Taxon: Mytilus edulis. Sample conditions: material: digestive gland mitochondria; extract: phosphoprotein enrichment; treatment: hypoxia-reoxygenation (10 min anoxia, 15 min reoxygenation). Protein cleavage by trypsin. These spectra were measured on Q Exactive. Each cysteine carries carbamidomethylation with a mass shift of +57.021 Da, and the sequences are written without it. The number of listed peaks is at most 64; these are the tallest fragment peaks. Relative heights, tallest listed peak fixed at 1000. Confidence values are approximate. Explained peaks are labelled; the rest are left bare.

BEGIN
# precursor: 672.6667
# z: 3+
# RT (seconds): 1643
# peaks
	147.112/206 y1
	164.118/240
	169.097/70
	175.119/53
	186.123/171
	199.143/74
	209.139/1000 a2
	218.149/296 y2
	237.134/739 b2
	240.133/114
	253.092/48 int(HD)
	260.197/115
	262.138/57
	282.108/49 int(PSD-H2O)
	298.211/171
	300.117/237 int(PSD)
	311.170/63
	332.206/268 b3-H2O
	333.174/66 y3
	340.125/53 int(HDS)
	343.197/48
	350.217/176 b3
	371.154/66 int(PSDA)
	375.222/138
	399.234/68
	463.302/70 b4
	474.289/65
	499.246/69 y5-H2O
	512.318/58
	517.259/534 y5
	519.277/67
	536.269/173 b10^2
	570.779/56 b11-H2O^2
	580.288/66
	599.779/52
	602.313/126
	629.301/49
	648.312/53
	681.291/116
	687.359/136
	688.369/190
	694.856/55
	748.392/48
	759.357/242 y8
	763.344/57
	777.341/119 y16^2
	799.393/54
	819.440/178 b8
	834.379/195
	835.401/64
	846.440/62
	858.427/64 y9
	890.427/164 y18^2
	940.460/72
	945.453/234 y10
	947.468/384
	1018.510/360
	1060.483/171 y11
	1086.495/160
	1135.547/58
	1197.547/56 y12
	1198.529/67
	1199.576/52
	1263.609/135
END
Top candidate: HVIINNGAHDSVGGQPSDAK
Certainty: 0.99
Modifications: none
Chemical formula: C84H134N28O30
Monoisotopic mass: 2014.9821 Da
Share of listed intensity explained: 56%
Cleavages seen: 12 of 19
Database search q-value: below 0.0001
Precursor neutral mass: 2014.978 Da
Residues the ladder does not order: H1-V2, N5-A8, G13-Q15, P16-S17